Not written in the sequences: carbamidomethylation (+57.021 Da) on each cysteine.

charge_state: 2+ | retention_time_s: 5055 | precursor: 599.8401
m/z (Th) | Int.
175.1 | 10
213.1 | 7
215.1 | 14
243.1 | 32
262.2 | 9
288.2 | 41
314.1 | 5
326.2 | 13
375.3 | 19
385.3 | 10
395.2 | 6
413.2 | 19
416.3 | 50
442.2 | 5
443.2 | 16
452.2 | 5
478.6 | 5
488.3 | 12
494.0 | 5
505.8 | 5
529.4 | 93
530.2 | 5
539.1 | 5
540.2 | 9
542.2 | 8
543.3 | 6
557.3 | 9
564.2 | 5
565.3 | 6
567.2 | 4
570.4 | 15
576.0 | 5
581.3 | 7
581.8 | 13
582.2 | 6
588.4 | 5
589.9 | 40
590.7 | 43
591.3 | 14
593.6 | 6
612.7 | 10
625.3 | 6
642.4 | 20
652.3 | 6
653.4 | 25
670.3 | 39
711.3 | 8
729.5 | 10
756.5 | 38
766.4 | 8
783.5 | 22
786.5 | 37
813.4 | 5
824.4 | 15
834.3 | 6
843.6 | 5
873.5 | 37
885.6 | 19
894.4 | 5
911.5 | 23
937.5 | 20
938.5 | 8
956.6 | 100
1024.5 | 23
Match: IEAENILQIR
Chance of being right: 99%
Molecular formula: C52H91N15O17 | Error: -5.1 ppm | Bond coverage: 8 of 9 | Observed mass: 1197.666 Da | Residues the ladder does not order: I1-E2
Ions assigned: y1 at 175.1; y2 at 288.2; y3 at 416.3; y4 at 529.4; y5 at 642.4; y6 at 756.5; y7 at 885.6; y8 at 956.6; b2 at 243.1; b3 at 314.1; b4 at 443.2; b5 at 557.3; b6 at 670.3; b7 at 783.5; b8 at 911.5; b9 at 1024.5; y5-NH3 at 625.3; b5-NH3 at 540.2; b6-H2O at 652.3; b6-NH3 at 653.4; b7-NH3 at 766.4; b8-NH3 at 894.4; a2 at 215.1; prec-H2O(2+) at 590.7; y4 13C at 530.2

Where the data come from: Material from Prymnesium parvum was analysed. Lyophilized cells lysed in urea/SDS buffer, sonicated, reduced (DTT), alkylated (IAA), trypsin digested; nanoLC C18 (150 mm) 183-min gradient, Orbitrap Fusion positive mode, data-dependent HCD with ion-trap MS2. Protein cleavage by trypsin. The fragmentation method was CID, and the measurements were made on Orbitrap Fusion. Low-resolution MS/MS; allow 0.5 m/z on fragment masses.